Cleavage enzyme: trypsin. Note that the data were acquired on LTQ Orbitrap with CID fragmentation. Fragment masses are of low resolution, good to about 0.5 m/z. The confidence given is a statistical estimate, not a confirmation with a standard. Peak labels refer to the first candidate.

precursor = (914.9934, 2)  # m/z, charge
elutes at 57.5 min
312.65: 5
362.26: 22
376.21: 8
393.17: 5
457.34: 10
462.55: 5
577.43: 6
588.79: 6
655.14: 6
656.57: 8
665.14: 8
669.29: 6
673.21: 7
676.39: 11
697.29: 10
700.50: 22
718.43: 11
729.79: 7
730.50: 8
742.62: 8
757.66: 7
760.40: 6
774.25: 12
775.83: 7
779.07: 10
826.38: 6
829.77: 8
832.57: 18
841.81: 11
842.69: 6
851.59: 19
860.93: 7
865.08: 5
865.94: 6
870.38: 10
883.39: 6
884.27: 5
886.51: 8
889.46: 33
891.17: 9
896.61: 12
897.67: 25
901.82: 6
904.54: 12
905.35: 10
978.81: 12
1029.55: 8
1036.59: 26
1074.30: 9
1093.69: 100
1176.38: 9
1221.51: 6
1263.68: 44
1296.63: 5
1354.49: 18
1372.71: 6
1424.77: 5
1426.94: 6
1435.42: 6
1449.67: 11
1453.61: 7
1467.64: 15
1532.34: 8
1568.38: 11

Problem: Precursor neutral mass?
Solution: Applying (m/z − 1.00728) × 2 yields 1827.972 Da.

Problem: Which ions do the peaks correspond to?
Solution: 362.26 [y3 +TNK]; 832.57 [y7]; 889.46 [y8 +G]; 1036.59 [y9 +F]; 1093.69 [y10 +G]; 1263.68 [y12 +GI]; 1426.94 [y13 +Y]; 1354.49 [b13]; 1467.64 [b14 +I]; 457.34 [y4-H2O]; 1449.67 [b14-H2O]; 718.43 [b7-H2O or y6-NH3]

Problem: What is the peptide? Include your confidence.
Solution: {"TTSLYGIGFGPFIITNK": "99%"}

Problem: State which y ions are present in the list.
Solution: y3, y7, y8, y9, y10, y12 and y13.

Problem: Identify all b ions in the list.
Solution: b13 and b14.

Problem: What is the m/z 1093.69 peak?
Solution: m/z 1093.69 is y10: the last 10 residues (GFGPFIITNK), charge 1+.